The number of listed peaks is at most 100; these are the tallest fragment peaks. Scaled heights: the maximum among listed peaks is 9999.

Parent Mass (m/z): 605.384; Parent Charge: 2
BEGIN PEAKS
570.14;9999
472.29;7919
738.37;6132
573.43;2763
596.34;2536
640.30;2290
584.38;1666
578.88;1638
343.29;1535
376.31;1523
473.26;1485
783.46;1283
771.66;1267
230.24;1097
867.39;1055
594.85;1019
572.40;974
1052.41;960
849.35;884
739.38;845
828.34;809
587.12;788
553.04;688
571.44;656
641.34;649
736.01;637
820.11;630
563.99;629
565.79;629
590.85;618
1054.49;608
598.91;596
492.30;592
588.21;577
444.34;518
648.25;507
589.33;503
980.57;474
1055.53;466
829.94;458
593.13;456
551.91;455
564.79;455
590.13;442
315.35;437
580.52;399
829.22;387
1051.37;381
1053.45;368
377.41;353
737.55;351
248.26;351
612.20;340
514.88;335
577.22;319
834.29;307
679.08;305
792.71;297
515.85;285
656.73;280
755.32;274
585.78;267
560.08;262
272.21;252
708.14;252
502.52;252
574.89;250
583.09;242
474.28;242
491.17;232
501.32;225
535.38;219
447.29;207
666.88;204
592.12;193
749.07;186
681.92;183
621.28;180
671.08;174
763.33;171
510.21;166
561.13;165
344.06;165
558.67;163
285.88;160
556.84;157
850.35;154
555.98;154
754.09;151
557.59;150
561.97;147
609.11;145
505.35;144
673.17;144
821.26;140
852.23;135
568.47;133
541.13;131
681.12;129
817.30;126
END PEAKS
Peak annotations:
* 376.31 = y1
* 570.14 = y3
* 738.37 = y5
* 867.39 = y6
* 343.29 = b1
* 472.29 = b2
* 640.30 = b4
* 737.55 = b5
* 834.29 = b6
* 849.35 = y6-H2O
* 444.34 = a2
* 596.34 = precursor-H2O++
* 377.41 = y1 M+1
* 739.38 = y5 M+1
Best match: [TMT6plex]-LEPAPPK[TMT6plex] (99%)
Modifications: a TMT 6/10/11-plex tag on the N-terminus and a TMT 6/10/11-plex tag on K7 | Chemical formula: C51[13C]8H98N10[15N]2O14 | Bonds covered: 5 of 6 | Protein match: Receptor-type tyrosine-protein phosphatase O (Ptpro, E9Q612) | Residues the ladder does not order: P3-A4

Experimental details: Biological source: Mus musculus. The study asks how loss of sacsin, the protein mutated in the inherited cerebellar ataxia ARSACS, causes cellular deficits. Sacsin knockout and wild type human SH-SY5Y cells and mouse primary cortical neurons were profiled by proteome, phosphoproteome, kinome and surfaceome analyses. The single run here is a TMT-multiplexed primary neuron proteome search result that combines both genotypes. Peptides were generated by digestion with trypsin. The technique used to fragment the peptides was CID. Fragments were measured at unit resolution, so match them within 0.5 m/z.